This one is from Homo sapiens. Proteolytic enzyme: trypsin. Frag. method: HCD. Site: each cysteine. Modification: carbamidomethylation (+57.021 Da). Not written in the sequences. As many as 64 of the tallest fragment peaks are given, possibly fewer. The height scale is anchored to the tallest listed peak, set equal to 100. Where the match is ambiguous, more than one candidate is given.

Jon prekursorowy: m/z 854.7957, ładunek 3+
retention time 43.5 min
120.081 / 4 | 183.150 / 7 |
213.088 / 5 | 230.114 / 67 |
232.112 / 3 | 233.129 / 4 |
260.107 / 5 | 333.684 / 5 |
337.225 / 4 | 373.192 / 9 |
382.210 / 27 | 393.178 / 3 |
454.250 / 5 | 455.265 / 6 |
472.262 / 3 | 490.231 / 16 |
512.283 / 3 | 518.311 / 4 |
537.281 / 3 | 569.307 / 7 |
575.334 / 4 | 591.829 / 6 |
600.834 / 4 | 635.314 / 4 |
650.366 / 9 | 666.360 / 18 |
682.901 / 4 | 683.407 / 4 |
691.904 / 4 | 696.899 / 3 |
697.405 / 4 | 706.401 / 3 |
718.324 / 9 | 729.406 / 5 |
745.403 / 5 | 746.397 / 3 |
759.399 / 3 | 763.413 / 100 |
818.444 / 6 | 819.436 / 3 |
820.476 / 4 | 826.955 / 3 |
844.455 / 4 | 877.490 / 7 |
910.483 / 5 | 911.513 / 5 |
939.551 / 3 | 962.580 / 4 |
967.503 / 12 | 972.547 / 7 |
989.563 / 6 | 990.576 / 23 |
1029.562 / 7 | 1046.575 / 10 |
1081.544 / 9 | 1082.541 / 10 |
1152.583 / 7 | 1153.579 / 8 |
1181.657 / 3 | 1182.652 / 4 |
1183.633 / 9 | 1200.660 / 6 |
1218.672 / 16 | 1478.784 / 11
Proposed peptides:
1. QMLVPHGLLGPGPIANGFPPGGPGGPK | almost certain, 99%
PTMs: none
Formula: C118H184N32O30S
Monoisotopic mass: 2561.3577 Da
Bond coverage: 13 of 26
Order not fixed by the main ion series: Q1-M2, P5-L9, G10-G12, P13-I14, P20-G21, P23-K27
Fragment annotation:
mz,ion
120.08,imm(F)
232.11,a2
260.11,b2
333.68,y8 2+
373.19,b3
382.21,y9 2+
454.25,b4-H2O
455.27,y5
472.26,b4
512.28,y6
518.31,int. PHGLL
575.33,int. PHGLLG
591.83,b12-H2O 2+
600.83,b12 2+
666.36,y8
696.90,b14-H2O 2+
697.41,b14-H2O 2+ iso1
763.41,y9
818.44,b17-NH3 2+
826.96,b17 2+
910.48,y10
967.50,y11
989.56,b9
1029.56,b10-NH3
1081.54,y12
1082.54,y12 iso1
1152.58,y13
1153.58,y13 iso1
1182.65,b12-H2O
1183.63,b12-NH3
1200.66,b12